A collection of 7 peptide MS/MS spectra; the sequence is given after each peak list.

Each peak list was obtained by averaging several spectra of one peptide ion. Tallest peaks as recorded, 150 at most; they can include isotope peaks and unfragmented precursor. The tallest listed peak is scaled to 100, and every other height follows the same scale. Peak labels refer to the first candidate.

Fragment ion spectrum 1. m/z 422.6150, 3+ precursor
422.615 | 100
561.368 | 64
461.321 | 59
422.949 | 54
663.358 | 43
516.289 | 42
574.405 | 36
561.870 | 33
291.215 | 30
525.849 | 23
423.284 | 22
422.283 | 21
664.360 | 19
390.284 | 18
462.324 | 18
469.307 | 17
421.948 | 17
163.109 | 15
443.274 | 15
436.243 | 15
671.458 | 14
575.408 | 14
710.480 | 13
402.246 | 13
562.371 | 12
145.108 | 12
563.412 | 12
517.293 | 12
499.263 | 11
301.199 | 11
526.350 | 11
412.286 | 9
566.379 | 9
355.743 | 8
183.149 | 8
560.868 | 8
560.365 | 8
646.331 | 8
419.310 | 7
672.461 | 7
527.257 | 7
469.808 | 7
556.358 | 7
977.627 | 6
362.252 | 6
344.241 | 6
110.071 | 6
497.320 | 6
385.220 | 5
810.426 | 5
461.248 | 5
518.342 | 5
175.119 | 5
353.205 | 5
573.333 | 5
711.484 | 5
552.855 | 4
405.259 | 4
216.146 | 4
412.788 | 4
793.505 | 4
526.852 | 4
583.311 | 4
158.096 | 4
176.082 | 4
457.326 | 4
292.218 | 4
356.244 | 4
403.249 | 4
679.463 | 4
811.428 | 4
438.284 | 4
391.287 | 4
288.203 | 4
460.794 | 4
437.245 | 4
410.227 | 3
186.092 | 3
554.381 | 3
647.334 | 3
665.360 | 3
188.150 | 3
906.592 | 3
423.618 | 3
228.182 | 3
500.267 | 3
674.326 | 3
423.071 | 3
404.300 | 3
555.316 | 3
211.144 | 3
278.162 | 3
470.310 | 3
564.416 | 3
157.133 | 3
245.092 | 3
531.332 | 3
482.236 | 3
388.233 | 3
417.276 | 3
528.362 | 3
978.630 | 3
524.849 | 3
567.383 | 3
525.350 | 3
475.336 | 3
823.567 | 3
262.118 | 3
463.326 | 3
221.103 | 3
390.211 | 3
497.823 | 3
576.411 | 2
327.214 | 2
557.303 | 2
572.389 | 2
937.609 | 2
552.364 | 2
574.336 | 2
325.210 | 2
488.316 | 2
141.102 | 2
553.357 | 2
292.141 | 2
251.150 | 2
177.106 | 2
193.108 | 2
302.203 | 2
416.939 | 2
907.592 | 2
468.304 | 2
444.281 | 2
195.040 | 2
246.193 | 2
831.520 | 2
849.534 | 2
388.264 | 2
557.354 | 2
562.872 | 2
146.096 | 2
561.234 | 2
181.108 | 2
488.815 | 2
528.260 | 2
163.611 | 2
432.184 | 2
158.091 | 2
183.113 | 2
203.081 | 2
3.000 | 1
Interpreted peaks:
- precursor+++, 422.615
- precursor+++ M+1, 422.949
- y1, 291.215
- y6++, 525.849
- precursor+++ M+2, 423.284
- y5++, 469.307
- b3, 443.274
- y3, 710.480
- tag ion, 145.108
- y2, 563.412
- y6++ M+1, 526.350
- y4++, 412.286
- y3++, 355.743
- y5++ M+1, 469.808
- b4, 556.358
- y3 M+1, 711.484
- b1, 216.146
- y4++ M+1, 412.788
- y6++ M+2, 526.852
- y1 M+1, 292.218
- y3++ M+1, 356.244
- y5-NH3++, 460.794
- a1, 188.150
- precursor+++ M+3, 423.618
- y5++ M+2, 470.310
- y2 M+1, 564.416
- precursor-NH3+++ M+1, 417.276
- a4, 528.362
- y4, 823.567
- y5, 937.609
- b6++, 488.316
- precursor-NH3+++, 416.939
- b3 M+1, 444.281
- b4 M+1, 557.354
- b6++ M+1, 488.815
First choice: [+144.1021]-ALNIFK[+144.1021]K[+144.1021], probability 0.99
PTMs: an iTRAQ 4-plex tag on the N-terminus, an iTRAQ 4-plex tag on K6 and an iTRAQ 4-plex tag on K7
Formula: C52[13C]9H104N13[15N]3O12

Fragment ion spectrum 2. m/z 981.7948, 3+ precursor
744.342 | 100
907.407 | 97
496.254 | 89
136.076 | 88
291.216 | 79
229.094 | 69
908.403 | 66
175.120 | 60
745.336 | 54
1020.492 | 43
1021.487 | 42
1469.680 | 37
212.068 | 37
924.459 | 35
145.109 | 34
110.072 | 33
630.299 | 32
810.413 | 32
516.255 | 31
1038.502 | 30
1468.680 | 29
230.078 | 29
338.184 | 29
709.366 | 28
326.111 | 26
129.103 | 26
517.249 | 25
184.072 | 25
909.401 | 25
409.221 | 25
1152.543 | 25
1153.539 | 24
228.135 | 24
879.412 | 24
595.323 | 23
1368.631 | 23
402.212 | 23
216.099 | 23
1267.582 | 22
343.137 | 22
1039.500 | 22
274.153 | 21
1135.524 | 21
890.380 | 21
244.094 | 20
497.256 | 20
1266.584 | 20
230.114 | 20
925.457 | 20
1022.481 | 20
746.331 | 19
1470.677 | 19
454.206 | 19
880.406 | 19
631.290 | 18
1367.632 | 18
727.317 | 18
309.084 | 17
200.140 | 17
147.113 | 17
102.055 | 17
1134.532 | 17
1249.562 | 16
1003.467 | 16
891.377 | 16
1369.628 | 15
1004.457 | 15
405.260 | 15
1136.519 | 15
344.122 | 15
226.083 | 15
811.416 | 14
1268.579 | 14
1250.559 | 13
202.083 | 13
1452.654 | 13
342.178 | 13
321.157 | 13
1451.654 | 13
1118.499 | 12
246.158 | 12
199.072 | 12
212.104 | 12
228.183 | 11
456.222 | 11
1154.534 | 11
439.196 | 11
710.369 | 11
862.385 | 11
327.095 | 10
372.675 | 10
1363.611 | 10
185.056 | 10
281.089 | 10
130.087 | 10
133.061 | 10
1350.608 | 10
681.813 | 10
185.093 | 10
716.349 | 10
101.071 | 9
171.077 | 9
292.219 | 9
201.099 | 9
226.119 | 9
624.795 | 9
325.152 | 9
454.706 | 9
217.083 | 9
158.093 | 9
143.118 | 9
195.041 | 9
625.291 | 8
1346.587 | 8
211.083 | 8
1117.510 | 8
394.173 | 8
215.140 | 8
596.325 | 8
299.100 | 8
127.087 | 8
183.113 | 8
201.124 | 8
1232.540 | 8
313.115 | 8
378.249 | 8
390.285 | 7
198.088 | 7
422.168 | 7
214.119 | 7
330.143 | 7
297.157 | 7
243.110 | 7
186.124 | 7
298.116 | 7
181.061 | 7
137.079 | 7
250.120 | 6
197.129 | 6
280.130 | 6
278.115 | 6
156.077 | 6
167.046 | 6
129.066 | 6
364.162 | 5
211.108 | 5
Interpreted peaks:
- b5, 744.342
- b6, 907.407
- y4, 496.254
- imm. Y, 136.076
- int NN, 229.094
- b6 M+1, 908.403
- y1, 175.120
- b5 M+1, 745.336
- b7, 1020.492
- b7 M+1, 1021.487
- y13 M+1, 1469.680
- y8, 924.459
- tag ion, 145.109
- b4, 630.299
- y7, 810.413
- b3, 516.255
- y9, 1038.502
- y13, 1468.680
- y2, 338.184
- y6, 709.366
- b6 M+2, 909.401
- y3, 409.221
- y10, 1152.543
- y10 M+1, 1153.539
- int LN, 228.135
- a6, 879.412
- y5, 595.323
- y12 M+1, 1368.631
- b2, 402.212
- int TN, 216.099
- y11 M+1, 1267.582
- int NNN, 343.137
- y9 M+1, 1039.500
- b1, 274.153
- y10-NH3, 1135.524
- b6-NH3, 890.380
- y4 M+1, 497.256
- y11, 1266.584
- y8 M+1, 925.457
- b7 M+2, 1022.481
- b5 M+2, 746.331
- y13 M+2, 1470.677
- a6 M+1, 880.406
- y12, 1367.632
- b5-NH3, 727.317
- int LN-CO, 200.140
- imm. E, 102.055
- b8, 1134.532
- y11-NH3, 1249.562
- b7-NH3, 1003.467
- b6-NH3 M+1, 891.377
- y12 M+2, 1369.628
- b7-NH3 M+1, 1004.457
- y10-NH3 M+1, 1136.519
- y7 M+1, 811.416
- y11 M+2, 1268.579
- y11-NH3 M+1, 1250.559
- y13-NH3 M+1, 1452.654
- int LNN, 342.178
- y2-NH3, 321.157
- y13-NH3, 1451.654
- a1, 246.158
- int LNNN, 456.222
- y10 M+2, 1154.534
- y6 M+1, 710.369
- y12-NH3, 1350.608
- a5, 716.349
- imm. Q, 101.071
- int NN-CO, 201.099
- y11-H2O++, 624.795
- y1-NH3, 158.093
- y11-H2O++ M+1, 625.291
- b8-NH3, 1117.510
- int IT, 215.140
- y5 M+1, 596.325
- int TN-H2O, 198.088
- int NV, 214.119
- int TNN, 330.143
- int QN, 243.110
- int NV-CO, 186.124
- imm. Y M+1, 137.079
- int NY-CO, 250.120
- int IT-H2O, 197.129
- int NY, 278.115
First choice: [+144.1021]-EQNNNYLNNNITTNNNNTNVSAYR, probability 0.99
PTMs: an iTRAQ 4-plex tag on the N-terminus
Formula: C117[13C]3H187N40[15N]O46

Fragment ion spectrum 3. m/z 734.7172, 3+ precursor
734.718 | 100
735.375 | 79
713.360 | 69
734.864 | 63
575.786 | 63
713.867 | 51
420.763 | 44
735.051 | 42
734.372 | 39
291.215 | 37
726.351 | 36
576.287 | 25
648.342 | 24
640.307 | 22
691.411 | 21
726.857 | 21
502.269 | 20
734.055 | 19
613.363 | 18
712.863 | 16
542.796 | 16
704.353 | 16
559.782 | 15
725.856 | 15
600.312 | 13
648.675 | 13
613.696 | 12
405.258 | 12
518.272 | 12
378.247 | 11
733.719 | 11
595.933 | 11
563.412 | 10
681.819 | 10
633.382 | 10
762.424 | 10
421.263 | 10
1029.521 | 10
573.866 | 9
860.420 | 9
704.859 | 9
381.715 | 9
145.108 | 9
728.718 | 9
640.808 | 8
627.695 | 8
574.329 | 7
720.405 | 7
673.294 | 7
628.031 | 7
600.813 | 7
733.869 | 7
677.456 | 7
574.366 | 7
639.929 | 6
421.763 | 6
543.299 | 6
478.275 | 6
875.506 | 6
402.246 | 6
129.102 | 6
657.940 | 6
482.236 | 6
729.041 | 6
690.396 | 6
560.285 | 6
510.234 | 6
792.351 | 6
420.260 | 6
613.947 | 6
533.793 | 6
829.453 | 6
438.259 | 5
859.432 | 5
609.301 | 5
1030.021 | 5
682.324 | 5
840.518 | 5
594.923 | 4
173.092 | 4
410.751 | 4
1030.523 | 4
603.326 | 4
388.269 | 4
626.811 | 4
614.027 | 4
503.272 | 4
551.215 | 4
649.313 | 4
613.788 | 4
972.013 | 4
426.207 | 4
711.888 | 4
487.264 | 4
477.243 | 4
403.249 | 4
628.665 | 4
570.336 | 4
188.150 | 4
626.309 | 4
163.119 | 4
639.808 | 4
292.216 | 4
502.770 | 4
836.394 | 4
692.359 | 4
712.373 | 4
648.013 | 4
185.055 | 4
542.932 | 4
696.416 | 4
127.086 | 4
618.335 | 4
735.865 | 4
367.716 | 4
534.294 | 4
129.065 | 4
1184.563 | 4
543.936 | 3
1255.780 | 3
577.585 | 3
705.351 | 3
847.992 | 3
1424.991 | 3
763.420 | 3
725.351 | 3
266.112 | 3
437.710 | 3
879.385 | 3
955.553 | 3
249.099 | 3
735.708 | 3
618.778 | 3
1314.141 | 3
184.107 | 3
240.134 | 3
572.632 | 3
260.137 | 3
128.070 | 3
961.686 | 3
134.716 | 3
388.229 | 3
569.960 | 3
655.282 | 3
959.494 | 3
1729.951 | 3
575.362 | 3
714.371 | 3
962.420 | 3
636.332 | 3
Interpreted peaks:
- precursor+++, 734.718
- precursor+++ M+2, 735.375
- y4++, 420.763
- precursor+++ M+1, 735.051
- y1, 291.215
- y12+++, 648.342
- b6++, 502.269
- y6++, 542.796
- b7++, 559.782
- y7++, 600.312
- y12+++ M+1, 648.675
- y2, 563.412
- b9++, 681.819
- y4++ M+1, 421.263
- tag ion, 145.108
- precursor-H2O+++, 728.718
- y7++ M+1, 600.813
- y3, 677.456
- y4++ M+2, 421.763
- y6++ M+1, 543.299
- y5++, 478.275
- precursor-NH3+++, 729.041
- b7++ M+1, 560.285
- y6-H2O++, 533.793
- b9++ M+1, 682.324
- y4, 840.518
- b6++ M+2, 503.272
- y8-NH3++, 649.313
- y12++, 972.013
- b3, 487.264
- y1 M+1, 292.216
- b6++ M+1, 502.770
- y6-H2O++ M+1, 534.294
- y5, 955.553
- precursor+++ M+3, 735.708
- y10+++, 572.632
- b1, 260.137
First choice: [+144.1021]-DLNK[+144.1021]EDDEDYNK[+144.1021]K[+144.1021], probability 0.99
PTMs: an iTRAQ 4-plex tag on the N-terminus, an iTRAQ 4-plex tag on K4, an iTRAQ 4-plex tag on K12 and an iTRAQ 4-plex tag on K13
Formula: C83[13C]12H152N22[15N]4O33

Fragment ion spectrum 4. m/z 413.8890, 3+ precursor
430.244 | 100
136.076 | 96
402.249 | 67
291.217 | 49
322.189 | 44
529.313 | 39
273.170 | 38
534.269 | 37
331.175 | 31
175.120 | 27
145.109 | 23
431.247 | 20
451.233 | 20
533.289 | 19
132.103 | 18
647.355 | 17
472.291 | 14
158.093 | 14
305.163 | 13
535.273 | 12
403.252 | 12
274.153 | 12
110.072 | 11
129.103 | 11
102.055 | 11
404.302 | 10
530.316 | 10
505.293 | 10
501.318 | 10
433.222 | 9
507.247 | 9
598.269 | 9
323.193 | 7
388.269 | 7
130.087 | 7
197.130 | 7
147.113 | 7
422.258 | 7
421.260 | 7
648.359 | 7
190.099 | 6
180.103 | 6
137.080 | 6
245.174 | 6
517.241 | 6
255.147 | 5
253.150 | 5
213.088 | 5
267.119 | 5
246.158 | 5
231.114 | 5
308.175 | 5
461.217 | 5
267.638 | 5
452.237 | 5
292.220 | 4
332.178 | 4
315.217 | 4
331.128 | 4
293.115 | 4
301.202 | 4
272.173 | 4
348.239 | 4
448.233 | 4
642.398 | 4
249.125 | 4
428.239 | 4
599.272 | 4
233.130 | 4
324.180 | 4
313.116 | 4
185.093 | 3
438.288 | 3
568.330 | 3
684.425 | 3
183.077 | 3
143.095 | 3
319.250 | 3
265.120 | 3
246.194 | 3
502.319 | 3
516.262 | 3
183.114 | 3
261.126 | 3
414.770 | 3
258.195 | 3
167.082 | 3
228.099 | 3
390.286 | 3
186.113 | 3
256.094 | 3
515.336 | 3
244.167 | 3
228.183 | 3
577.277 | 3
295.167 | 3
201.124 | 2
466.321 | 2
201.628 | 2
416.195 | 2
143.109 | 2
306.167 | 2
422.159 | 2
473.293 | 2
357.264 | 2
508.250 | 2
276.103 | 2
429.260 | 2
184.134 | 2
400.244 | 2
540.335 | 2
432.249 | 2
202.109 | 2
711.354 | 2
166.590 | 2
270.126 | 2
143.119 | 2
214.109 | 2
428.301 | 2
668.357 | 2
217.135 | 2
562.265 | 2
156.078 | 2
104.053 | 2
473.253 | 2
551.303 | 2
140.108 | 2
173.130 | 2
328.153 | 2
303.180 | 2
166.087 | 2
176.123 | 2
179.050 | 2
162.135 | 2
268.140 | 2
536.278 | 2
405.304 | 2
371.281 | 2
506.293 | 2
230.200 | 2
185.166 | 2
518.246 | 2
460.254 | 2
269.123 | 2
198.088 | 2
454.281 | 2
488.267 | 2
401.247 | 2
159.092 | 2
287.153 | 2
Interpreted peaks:
- b3, 430.244
- a3, 402.249
- y2, 322.189
- b4, 529.313
- y4-CH4SO, 534.269
- b2, 331.175
- y1, 175.120
- tag ion, 145.109
- b3 M+1, 431.247
- y3, 451.233
- y5-CH4SO, 647.355
- y1-NH3, 158.093
- y2-NH3, 305.163
- y4-CH4SO M+1, 535.273
- a3 M+1, 403.252
- b1, 274.153
- imm. E, 102.055
- b4 M+1, 530.316
- a4, 501.318
- y3-H2O, 433.222
- y4, 598.269
- y2 M+1, 323.193
- y5-CH4SO M+1, 648.359
- a1, 246.158
- y3 M+1, 452.237
- b2 M+1, 332.178
- b5, 642.398
- y4 M+1, 599.272
- a4 M+1, 502.319
- y2-NH3 M+1, 306.167
- b3 M+2, 432.249
- y5, 711.354
- imm. M, 104.053
- a2, 303.180
- y1 M+1, 176.123
- y4-CH4SO M+2, 536.278
First choice: [+144.1021]-EGVVLM[+15.9949]EFR, probability 0.99
PTMs: an iTRAQ 4-plex tag on the N-terminus and oxidation on M6
Formula: C52[13C]3H90N13[15N]O16S

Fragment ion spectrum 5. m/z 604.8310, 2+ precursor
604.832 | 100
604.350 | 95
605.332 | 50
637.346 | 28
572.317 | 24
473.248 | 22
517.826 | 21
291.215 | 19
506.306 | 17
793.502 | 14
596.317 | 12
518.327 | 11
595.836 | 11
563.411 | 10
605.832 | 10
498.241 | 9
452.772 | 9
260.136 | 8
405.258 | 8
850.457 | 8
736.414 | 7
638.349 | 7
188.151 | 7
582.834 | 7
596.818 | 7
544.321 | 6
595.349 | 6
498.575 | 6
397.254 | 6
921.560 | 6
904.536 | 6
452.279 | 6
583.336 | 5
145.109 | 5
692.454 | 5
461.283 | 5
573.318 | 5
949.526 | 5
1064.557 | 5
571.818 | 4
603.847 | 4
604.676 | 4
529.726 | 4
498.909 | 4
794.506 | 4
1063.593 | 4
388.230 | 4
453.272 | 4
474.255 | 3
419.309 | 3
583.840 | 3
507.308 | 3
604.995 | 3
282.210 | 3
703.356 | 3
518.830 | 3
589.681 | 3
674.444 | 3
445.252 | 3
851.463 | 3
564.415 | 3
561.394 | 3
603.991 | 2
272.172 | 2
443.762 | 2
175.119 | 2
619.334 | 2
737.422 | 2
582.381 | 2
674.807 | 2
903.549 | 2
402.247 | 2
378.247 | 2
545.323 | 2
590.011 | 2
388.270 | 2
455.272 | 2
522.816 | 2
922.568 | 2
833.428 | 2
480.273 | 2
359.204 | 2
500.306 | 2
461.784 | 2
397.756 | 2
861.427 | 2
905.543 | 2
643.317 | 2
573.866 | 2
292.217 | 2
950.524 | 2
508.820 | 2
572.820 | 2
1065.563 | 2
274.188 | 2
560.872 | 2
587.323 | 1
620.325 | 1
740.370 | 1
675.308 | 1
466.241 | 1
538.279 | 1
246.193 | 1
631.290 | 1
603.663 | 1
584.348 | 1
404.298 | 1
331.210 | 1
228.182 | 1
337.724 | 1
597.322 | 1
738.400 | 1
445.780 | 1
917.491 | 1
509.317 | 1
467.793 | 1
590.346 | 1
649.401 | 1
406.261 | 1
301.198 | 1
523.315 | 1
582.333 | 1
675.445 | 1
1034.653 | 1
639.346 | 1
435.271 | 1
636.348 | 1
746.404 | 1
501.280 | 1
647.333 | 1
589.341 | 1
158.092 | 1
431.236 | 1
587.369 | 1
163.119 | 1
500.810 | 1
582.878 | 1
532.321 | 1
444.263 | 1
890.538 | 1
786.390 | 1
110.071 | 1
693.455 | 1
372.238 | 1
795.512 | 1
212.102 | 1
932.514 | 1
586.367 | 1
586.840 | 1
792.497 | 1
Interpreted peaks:
- precursor++, 604.832
- precursor++ M+1, 605.332
- y4, 637.346
- b4, 572.317
- b3, 473.248
- y1, 291.215
- y3, 506.306
- precursor-NH3++, 596.317
- precursor++ M+2, 605.832
- b1, 260.136
- y2, 405.258
- y6, 850.457
- y5, 736.414
- y4 M+1, 638.349
- precursor-NH3++ M+1, 596.818
- a4, 544.321
- tag ion, 145.109
- b4 M+1, 573.318
- y7, 949.526
- y2-NH3, 388.230
- b3 M+1, 474.255
- y3 M+1, 507.308
- b5, 703.356
- a3, 445.252
- y6 M+1, 851.463
- y4-H2O, 619.334
- y5 M+1, 737.422
- a4 M+1, 545.323
- y6-NH3, 833.428
- b2, 359.204
- y1 M+1, 292.217
- y7 M+1, 950.524
- y1-NH3, 274.188
- y4-NH3, 620.325
- a2, 331.210
- precursor-NH3++ M+2, 597.322
- y2 M+1, 406.261
- y4 M+2, 639.346
- b6-H2O, 786.390
First choice: [+144.1021]-DVNVMTNK[+144.1021], probability 0.99
PTMs: an iTRAQ 4-plex tag on the N-terminus and an iTRAQ 4-plex tag on K8
Formula: C45[13C]6H89N13[15N]2O16S

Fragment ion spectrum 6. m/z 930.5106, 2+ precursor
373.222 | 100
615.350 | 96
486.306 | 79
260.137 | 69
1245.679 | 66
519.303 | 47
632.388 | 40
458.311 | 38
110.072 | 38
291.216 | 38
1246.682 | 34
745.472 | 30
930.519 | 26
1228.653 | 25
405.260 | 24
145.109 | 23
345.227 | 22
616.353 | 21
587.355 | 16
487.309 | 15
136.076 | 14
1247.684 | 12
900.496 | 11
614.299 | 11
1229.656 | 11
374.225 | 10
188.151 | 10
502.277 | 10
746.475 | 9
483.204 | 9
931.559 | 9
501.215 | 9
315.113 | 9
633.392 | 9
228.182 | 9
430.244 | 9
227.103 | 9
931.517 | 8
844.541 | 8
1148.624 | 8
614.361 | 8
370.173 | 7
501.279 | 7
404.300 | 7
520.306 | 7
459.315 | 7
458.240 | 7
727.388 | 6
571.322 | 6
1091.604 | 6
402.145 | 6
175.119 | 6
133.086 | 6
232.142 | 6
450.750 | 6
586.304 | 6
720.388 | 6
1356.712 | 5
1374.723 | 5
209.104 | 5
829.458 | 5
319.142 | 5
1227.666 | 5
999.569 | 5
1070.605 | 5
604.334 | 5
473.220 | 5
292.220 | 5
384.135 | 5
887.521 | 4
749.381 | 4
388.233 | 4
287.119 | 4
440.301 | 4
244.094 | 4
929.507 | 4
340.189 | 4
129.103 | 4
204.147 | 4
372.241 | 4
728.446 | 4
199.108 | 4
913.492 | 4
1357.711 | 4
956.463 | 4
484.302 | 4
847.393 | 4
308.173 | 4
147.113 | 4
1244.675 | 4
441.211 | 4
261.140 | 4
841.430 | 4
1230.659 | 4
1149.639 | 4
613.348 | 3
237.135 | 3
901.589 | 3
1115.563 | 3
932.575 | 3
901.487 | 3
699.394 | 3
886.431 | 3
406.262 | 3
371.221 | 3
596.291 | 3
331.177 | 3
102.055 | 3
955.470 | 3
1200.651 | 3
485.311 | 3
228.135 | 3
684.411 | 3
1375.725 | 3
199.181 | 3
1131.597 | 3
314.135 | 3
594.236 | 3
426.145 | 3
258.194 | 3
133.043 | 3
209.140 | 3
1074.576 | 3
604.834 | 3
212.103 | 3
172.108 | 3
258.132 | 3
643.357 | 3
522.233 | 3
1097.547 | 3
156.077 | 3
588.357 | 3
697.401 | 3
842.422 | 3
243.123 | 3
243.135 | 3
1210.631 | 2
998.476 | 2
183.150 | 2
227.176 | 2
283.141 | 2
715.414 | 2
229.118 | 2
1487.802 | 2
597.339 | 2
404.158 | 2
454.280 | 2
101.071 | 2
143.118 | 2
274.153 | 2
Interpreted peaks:
- b2, 373.222
- b4, 615.350
- b3, 486.306
- b1, 260.137
- y10, 1245.679
- y3, 519.303
- y4, 632.388
- a3, 458.311
- y1, 291.216
- y10 M+1, 1246.682
- y5, 745.472
- precursor++, 930.519
- b10, 1228.653
- y2, 405.260
- tag ion, 145.109
- a2, 345.227
- b4 M+1, 616.353
- a4, 587.355
- b3 M+1, 487.309
- y10 M+2, 1247.684
- int PGC[+57.0215]SVL, 614.299
- b10 M+1, 1229.656
- b2 M+1, 374.225
- y3-NH3, 502.277
- y5 M+1, 746.475
- int PGC[+57.0215]SV, 501.215
- int PGC[+57.0215], 315.113
- y4 M+1, 633.392
- int EP, 227.103
- y6, 844.541
- y9, 1148.624
- y3 M+1, 520.306
- a3 M+1, 459.315
- y8, 1091.604
- int PGC[+57.0215]S, 402.145
- a1, 232.142
- y11-H2O, 1356.712
- y11, 1374.723
- y10-H2O, 1227.666
- y1 M+1, 292.220
- y2-NH3, 388.233
- int LEP, 340.189
- y5-NH3, 728.446
- int EP-CO, 199.108
- y11-H2O M+1, 1357.711
- b1 M+1, 261.140
- b10 M+2, 1230.659
- y9 M+1, 1149.639
- b9, 1115.563
- y2 M+1, 406.262
- imm. E, 102.055
- a10, 1200.651
- int LN, 228.135
- y11 M+1, 1375.725
- int LL-CO, 199.181
- y9-NH3, 1131.597
- imm. C(cam), 133.043
- y8-NH3, 1074.576
- b9-H2O, 1097.547
- a4 M+1, 588.357
- int LE, 243.135
- b10-H2O, 1210.631
- b8-H2O, 998.476
- int LL, 227.176
- y12, 1487.802
- b4-H2O, 597.339
- int GC[+57.0215]SV, 404.158
First choice: [+144.1021]-DLLEPGC[+57.0215]SVLLNNK[+144.1021], probability 0.99
PTMs: an iTRAQ 4-plex tag on the N-terminus, carbamidomethylation on C7 and an iTRAQ 4-plex tag on K14
Formula: C75[13C]6H138N20[15N]2O25S

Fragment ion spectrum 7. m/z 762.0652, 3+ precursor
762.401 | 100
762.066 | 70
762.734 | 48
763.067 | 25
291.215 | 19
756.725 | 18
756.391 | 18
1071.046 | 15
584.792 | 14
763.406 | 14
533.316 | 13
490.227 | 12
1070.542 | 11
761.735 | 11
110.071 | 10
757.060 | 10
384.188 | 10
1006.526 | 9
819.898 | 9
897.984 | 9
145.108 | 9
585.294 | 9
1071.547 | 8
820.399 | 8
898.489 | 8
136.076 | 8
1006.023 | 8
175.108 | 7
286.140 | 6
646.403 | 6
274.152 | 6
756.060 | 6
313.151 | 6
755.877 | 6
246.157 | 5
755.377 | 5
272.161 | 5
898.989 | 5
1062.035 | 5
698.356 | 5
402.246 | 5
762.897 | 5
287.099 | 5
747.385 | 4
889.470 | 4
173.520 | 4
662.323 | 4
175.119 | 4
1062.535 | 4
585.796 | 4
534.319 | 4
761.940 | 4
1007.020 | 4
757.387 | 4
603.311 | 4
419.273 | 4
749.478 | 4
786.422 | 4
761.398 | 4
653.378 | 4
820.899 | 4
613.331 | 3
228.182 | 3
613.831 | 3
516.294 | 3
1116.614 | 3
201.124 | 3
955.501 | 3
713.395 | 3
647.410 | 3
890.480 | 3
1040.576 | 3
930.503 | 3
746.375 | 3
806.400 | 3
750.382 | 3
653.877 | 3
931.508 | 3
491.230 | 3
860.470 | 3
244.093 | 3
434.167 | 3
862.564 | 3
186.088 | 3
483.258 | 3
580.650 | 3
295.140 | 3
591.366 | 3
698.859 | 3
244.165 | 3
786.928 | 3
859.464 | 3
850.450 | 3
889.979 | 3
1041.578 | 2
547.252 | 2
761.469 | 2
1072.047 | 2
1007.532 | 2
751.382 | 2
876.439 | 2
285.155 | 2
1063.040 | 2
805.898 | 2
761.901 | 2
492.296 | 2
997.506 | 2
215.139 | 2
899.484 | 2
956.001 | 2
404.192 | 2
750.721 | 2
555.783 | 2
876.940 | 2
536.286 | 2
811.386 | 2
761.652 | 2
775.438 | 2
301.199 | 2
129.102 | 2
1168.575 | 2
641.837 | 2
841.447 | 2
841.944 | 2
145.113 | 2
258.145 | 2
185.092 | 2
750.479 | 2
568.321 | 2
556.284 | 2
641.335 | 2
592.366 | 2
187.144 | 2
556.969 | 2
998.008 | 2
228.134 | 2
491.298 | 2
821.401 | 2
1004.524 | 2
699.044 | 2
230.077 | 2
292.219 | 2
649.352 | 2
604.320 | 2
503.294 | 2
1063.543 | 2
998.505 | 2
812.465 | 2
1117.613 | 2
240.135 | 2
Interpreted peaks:
- precursor+++ M+1, 762.401
- precursor+++, 762.066
- precursor+++ M+2, 762.734
- precursor+++ M+3, 763.067
- y1, 291.215
- precursor-NH3+++ M+1, 756.725
- precursor-NH3+++, 756.391
- b8++, 584.792
- y3, 533.316
- b3, 490.227
- precursor-NH3+++ M+2, 757.060
- y15++ M+1, 1006.526
- b12++, 819.898
- y13++, 897.984
- tag ion, 145.108
- b8++ M+1, 585.294
- b12++ M+1, 820.399
- y13++ M+1, 898.489
- y15++, 1006.023
- y4, 646.403
- b1, 274.152
- precursor-H2O+++, 756.060
- b11++ M+1, 755.877
- a1, 246.157
- b11++, 755.377
- y13++ M+2, 898.989
- b10++, 698.356
- y2-NH3, 402.246
- b8++ M+2, 585.796
- y3 M+1, 534.319
- y15++ M+2, 1007.020
- precursor-NH3+++ M+3, 757.387
- b4, 603.311
- y2, 419.273
- b12++ M+2, 820.899
- y3-NH3, 516.294
- y8, 1116.614
- y14++, 955.501
- y4 M+1, 647.410
- b11-H2O++, 746.375
- b5, 750.382
- b3 M+1, 491.230
- int NE, 244.093
- b10++ M+1, 698.859
- y15++ M+3, 1007.532
- b5 M+1, 751.382
- b13++, 876.439
- y13++ M+3, 899.484
- y14++ M+1, 956.001
- b13++ M+1, 876.940
- b12-NH3++, 811.386
- y5, 775.438
- b8, 1168.575
- b9++ M+1, 641.837
- y12++, 841.447
- y12++ M+1, 841.944
- b9++, 641.335
- int IN, 228.134
- b12++ M+3, 821.401
- y1 M+1, 292.219
- b4 M+1, 604.320
- y8 M+1, 1117.613
First choice: [+144.1021]-ETDIFRFDINNEINQK[+144.1021], probability 0.99
PTMs: an iTRAQ 4-plex tag on the N-terminus and an iTRAQ 4-plex tag on K16
Formula: C95[13C]6H158N26[15N]2O32

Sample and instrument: The sample was taken from Plasmodium falciparum. These are HCD spectra.